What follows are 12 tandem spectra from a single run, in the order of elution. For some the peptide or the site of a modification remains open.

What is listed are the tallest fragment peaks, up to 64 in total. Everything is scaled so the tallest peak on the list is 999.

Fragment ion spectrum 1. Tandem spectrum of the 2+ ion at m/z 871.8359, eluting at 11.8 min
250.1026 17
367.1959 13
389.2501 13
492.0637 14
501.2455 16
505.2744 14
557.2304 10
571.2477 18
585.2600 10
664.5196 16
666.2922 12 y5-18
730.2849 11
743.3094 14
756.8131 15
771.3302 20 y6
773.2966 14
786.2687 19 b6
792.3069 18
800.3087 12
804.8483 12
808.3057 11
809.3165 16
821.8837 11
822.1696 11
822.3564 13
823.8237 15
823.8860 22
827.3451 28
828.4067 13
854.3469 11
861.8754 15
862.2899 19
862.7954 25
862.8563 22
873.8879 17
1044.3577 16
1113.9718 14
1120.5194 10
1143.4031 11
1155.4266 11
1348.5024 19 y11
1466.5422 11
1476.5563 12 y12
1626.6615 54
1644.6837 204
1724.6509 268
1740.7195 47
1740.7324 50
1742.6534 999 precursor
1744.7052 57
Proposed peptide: EHQEM(+15.99)DEGSQS(+79.97)LEK (50%); alternatively EHQEM(+15.99)DEGS(+79.97)QSLEK (40%)
The fragments leave the site open.
Protein match: Protein ELYS (AHCTF1, Q8WYP5)

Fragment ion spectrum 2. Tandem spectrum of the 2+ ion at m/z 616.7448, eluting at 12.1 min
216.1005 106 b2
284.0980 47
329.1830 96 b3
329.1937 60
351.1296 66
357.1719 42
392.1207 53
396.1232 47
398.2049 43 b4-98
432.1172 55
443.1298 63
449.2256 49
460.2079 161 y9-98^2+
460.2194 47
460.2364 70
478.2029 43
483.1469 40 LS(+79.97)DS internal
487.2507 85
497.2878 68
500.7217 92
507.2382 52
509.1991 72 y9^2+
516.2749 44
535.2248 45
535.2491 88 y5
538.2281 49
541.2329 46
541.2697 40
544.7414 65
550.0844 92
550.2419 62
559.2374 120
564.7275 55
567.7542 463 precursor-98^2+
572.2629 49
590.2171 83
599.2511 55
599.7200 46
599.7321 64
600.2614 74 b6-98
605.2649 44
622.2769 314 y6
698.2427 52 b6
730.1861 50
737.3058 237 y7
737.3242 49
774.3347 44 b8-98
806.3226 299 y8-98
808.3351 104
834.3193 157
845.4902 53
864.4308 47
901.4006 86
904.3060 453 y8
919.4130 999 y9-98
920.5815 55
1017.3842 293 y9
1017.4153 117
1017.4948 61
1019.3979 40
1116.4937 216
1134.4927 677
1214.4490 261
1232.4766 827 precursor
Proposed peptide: SQLS(+79.97)DSSSADR (99%)
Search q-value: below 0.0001
Protein match: Isoform 3 of Ligand-dependent corepressor (LCOR, Q96JN0-3)

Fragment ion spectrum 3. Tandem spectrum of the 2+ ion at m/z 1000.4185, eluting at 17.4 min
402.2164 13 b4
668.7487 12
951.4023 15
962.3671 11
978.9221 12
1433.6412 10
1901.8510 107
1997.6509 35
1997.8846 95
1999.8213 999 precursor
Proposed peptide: GRTSS(+79.97)TNEDEDLNPEQK (30%); alternatively GRTSST(+79.97)NEDEDLNPEQK (15%); alternatively GRTS(+79.97)STNEDEDLNPEQK (10%); alternatively GRT(+79.97)SSTNEDEDLNPEQK (5%); alternatively another sequence or form (40%)
The fragments leave the site open.

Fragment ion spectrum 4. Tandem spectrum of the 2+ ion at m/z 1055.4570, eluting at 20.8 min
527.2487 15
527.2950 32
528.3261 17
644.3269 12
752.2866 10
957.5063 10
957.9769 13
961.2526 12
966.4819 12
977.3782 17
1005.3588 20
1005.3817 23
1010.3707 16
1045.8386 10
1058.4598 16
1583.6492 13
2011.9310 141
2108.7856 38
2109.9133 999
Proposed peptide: none found

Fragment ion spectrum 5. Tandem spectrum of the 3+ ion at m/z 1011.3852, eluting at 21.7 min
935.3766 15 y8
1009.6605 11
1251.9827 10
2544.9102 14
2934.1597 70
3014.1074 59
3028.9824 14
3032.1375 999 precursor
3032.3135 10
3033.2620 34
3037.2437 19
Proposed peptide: SS(+79.97)LSNNEC(+57.02)GSLDKTS(+79.97)PEMSNSNNDER (10%); alternatively S(+79.97)SLSNNEC(+57.02)GSLDKTS(+79.97)PEMSNSNNDER (10%); alternatively SSLS(+79.97)NNEC(+57.02)GSLDKTS(+79.97)PEMSNSNNDER (10%); alternatively SSLSNNEC(+57.02)GS(+79.97)LDKTS(+79.97)PEMSNSNNDER (5%); alternatively another sequence or form (65%)
The fragments leave the site open.

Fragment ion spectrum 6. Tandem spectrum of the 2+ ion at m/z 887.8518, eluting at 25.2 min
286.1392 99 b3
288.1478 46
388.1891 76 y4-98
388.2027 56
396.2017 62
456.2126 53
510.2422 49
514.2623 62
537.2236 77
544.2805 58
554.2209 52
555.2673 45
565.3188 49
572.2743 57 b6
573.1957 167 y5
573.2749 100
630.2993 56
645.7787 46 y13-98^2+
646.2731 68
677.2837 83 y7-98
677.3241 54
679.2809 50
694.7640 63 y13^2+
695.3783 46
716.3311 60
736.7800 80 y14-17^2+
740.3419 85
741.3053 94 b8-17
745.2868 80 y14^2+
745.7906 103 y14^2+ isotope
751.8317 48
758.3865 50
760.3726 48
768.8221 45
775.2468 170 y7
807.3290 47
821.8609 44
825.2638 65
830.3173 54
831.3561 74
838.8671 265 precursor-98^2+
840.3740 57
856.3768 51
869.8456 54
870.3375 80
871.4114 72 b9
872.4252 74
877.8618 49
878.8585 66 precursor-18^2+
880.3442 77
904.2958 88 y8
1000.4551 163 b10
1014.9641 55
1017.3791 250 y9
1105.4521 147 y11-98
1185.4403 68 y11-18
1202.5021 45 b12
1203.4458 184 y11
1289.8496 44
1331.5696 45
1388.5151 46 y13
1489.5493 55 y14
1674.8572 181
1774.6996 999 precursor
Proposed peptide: DGLTNAGELESDSGS(+79.97)DK (70%); alternatively DGLTNAGELESDS(+79.97)GSDK (30%)
The fragments leave the site open.
Protein match: Polycomb complex protein BMI-1 (BMI1, P35226)

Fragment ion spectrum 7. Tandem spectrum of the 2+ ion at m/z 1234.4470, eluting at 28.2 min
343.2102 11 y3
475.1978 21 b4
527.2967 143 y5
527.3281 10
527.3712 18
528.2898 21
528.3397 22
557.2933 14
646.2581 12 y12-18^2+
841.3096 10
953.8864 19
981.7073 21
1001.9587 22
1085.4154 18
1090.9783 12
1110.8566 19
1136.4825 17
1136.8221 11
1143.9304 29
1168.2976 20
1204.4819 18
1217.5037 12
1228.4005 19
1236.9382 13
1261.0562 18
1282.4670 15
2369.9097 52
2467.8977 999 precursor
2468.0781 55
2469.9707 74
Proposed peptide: SNC(+57.02)LGTDEDS(+79.97)QDSS(+79.97)DGIPSAPR (10%); alternatively SNC(+57.02)LGTDEDSQDS(+79.97)S(+79.97)DGIPSAPR (10%); alternatively SNC(+57.02)LGT(+79.97)DEDSQDSS(+79.97)DGIPSAPR (10%); alternatively SNC(+57.02)LGTDEDS(+79.97)QDS(+79.97)SDGIPSAPR (10%); alternatively another sequence or form (60%)
The fragments leave the site open.

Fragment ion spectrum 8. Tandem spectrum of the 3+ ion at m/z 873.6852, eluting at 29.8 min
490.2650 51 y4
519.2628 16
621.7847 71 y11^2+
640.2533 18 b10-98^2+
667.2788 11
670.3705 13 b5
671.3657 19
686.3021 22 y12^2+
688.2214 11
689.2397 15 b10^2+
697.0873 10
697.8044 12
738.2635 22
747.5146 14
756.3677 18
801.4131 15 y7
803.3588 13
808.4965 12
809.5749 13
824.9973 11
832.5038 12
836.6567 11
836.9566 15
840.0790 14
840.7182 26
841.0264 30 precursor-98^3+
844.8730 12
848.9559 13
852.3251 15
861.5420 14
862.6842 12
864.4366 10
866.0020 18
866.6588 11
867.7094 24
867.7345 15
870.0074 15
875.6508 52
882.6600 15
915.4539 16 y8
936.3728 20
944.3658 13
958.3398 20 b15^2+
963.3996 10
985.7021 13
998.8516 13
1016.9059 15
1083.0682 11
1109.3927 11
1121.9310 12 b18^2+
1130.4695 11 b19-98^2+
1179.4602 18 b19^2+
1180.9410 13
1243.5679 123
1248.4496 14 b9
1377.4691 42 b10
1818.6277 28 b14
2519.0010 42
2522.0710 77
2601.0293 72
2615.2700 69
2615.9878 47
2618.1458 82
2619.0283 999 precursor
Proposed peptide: KQHYLS(+79.97)S(+79.97)EDEPDDNPDVLDSR (75%); alternatively KQHY(+79.97)LS(+79.97)SEDEPDDNPDVLDSR (5%); alternatively KQHY(+79.97)LSS(+79.97)EDEPDDNPDVLDSR (5%)
The fragments leave the site open.
Protein match: Biorientation of chromosomes in cell division protein 1-like 1 (BOD1L1, Q8NFC6)

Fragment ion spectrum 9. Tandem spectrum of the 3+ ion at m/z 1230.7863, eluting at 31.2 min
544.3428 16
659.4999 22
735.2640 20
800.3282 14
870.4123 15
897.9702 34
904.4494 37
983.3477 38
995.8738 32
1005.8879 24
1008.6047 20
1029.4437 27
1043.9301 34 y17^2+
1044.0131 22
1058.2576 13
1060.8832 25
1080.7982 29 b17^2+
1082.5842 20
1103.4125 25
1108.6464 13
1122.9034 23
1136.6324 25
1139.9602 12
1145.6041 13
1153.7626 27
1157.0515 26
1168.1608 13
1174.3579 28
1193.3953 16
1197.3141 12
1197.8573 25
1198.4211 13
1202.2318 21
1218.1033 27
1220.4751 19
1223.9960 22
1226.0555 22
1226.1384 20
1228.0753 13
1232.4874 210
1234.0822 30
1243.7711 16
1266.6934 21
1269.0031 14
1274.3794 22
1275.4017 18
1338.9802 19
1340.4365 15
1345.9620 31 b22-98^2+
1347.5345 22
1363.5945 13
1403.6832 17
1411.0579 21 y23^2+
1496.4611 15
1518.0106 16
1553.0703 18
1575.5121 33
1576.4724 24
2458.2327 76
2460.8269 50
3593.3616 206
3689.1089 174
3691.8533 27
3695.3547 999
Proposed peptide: VDEEDS(+79.97)DEESHHDEMS(+79.97)EQEEELEDDPTVVK (35%); alternatively VDEEDS(+79.97)DEES(+79.97)HHDEMSEQEEELEDDPTVVK (15%); alternatively VDEEDS(+79.97)DEESHHDEMSEQEEELEDDPT(+79.97)VVK (5%); alternatively another sequence or form (45%)
The fragments leave the site open.

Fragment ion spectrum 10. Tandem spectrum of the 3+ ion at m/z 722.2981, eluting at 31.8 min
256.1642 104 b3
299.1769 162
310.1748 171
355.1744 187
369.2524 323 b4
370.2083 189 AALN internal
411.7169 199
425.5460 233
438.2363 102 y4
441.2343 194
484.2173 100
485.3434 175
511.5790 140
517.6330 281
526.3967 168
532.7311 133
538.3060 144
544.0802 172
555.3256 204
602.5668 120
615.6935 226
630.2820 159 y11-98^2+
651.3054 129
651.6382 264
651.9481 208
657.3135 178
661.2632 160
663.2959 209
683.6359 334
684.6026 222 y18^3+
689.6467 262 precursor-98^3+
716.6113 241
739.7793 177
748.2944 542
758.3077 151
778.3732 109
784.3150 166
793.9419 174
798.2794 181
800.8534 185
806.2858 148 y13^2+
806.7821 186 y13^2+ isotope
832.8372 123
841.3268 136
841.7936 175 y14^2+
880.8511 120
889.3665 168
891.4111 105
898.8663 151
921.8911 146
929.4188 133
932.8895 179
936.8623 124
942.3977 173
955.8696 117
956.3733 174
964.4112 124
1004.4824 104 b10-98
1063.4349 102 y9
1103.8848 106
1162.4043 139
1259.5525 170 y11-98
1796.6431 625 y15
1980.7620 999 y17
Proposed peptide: IAALNAS(+79.97)ST(+79.97)IEDDHEGSFK (50%); alternatively IAALNASS(+79.97)T(+79.97)IEDDHEGSFK (40%); alternatively IAALNAS(+79.97)S(+79.97)TIEDDHEGSFK (5%)
The fragments leave the site open.
Protein match: Calcineurin-binding protein cabin-1 (CABIN1, Q9Y6J0)

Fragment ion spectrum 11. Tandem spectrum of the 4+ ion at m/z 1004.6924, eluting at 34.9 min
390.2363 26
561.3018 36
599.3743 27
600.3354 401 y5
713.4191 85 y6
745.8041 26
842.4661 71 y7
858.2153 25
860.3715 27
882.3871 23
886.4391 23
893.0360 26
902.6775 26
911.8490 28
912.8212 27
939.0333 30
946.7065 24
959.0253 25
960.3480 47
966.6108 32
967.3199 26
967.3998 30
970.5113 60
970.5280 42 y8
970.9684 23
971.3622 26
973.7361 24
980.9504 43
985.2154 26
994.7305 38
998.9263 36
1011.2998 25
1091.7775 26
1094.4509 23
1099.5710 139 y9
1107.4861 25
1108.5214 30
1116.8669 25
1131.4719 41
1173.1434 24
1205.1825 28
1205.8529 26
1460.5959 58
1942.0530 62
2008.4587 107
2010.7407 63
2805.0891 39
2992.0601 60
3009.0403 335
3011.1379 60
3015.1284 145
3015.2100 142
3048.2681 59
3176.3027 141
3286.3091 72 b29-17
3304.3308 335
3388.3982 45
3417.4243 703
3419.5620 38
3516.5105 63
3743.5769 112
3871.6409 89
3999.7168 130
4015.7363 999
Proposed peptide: LKNGFPHPEPDC(+57.02)NPSEAASEESNS(+79.97)EIEQEIPVEQK (20%); alternatively LKNGFPHPEPDC(+57.02)NPSEAAS(+79.97)EESNSEIEQEIPVEQK (15%); alternatively LKNGFPHPEPDC(+57.02)NPSEAASEES(+79.97)NSEIEQEIPVEQK (15%); alternatively LKNGFPHPEPDC(+57.02)NPS(+79.97)EAASEESNSEIEQEIPVEQK (10%); alternatively another sequence or form (40%)
The fragments leave the site open.

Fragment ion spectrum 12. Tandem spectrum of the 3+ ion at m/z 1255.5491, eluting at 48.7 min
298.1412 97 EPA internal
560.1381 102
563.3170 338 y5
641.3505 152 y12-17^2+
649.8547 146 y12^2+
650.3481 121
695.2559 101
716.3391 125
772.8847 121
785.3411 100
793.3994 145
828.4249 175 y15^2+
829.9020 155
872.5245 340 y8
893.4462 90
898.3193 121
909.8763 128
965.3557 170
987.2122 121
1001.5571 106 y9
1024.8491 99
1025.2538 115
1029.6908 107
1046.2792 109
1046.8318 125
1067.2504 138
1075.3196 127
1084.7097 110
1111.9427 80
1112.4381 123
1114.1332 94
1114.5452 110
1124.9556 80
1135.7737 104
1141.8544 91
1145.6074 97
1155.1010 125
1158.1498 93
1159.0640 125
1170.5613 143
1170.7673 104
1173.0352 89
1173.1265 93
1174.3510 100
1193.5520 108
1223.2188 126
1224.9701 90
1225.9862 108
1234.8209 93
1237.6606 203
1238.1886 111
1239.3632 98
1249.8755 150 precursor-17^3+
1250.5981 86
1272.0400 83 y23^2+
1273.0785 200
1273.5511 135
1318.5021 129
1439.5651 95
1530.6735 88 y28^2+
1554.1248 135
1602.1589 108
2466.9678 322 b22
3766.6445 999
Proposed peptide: LISDFEDTDGEGGAY(+79.97)TDNELDEPAEEPLVSSITR (35%); alternatively LIS(+79.97)DFEDTDGEGGAYTDNELDEPAEEPLVSSITR (10%); alternatively LISDFEDT(+79.97)DGEGGAYTDNELDEPAEEPLVSSITR (5%); alternatively another sequence or form (50%)
The fragments leave the site open.

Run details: Material from Homo sapiens was analysed. Sample details: strain: HEK293T; material: cell lysate; extract: TiO2 phosphopeptide enrichment; genotype: GFP only (control). Peptides were generated by digestion with trypsin.